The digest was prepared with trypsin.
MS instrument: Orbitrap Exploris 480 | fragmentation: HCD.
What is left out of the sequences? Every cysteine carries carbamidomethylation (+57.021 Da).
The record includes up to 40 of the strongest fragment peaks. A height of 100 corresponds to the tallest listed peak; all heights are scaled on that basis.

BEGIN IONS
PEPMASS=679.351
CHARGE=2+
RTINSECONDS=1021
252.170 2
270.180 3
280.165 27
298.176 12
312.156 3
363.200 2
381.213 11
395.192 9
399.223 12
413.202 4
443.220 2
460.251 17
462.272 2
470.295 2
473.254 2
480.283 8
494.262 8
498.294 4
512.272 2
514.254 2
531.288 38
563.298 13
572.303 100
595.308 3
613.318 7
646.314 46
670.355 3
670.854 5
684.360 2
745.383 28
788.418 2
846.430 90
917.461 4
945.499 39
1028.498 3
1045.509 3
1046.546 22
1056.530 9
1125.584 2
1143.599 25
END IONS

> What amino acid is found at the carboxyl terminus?
R (arginine).

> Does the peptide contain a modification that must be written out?
The answer is no.

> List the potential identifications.
1) DVPTVTVDAPSTR (confidence 0.99)

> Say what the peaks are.
280.165: int VPT-H2O
298.176: int VPT
312.156: b3
363.200: y3
395.192: b4-H2O
399.223: int PTVT
413.202: b4
443.220: y4-NH3
460.251: y4
473.254: y9 2+
494.262: b5-H2O
498.294: int PTVTV
512.272: b5
531.288: y5
563.298: y11-H2O 2+
572.303: y11 2+
595.308: b6-H2O
613.318: b6
646.314: y6
745.383: y7
846.430: y8
945.499: y9
1046.546: y10
1125.584: y11-H2O
1143.599: y11

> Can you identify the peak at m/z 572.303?
The peak at m/z 572.303 is the ion y11 2+, which here means the last 11 residues (PTVTVDAPSTR), charge 2+.

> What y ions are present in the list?
y3, y4, y5, y6, y7, y8, y9, y10 and y11.

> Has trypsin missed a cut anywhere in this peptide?
No, none.